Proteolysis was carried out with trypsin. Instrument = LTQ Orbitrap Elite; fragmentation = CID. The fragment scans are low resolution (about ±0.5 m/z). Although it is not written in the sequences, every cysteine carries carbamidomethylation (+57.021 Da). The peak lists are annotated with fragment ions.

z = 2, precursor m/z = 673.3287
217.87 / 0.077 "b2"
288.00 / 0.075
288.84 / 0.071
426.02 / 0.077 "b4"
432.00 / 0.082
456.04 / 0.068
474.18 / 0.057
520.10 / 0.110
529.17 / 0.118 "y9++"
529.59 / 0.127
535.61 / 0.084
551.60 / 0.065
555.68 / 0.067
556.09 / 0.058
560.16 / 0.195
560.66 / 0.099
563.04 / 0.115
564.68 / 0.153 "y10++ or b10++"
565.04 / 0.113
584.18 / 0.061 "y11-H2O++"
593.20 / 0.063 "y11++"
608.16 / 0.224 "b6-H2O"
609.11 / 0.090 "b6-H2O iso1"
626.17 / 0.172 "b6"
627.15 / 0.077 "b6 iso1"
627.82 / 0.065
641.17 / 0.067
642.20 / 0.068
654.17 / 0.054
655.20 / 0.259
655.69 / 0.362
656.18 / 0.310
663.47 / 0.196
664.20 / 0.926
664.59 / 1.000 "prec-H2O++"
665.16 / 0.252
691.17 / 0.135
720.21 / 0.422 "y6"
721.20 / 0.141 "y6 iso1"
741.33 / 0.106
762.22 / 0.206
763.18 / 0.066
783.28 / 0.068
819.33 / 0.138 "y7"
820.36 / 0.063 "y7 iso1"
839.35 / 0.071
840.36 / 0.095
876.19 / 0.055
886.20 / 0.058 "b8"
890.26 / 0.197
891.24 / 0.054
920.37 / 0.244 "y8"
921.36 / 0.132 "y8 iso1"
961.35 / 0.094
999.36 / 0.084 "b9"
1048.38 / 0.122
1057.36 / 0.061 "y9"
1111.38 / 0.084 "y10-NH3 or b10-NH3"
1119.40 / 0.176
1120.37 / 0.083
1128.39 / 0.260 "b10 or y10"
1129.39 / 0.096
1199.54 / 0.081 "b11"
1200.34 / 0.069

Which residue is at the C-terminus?
Lysine, K.

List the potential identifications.
#1 CGAHTVPYIEAK [very high, 99%]

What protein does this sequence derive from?
Fe-S cluster assembly protein SufB (A4U53_18930, A0A179BUX3, Rhizobium leguminosarum), residues 408 to 419; number of other genes with the same peptide: 7.

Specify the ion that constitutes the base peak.
The signal at m/z 664.59 corresponds to prec-H2O++, namely the whole peptide after loss of water.

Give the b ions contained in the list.
b2, b4, b6, b8, b9 and b11.

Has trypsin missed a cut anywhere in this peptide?
The peptide contains none.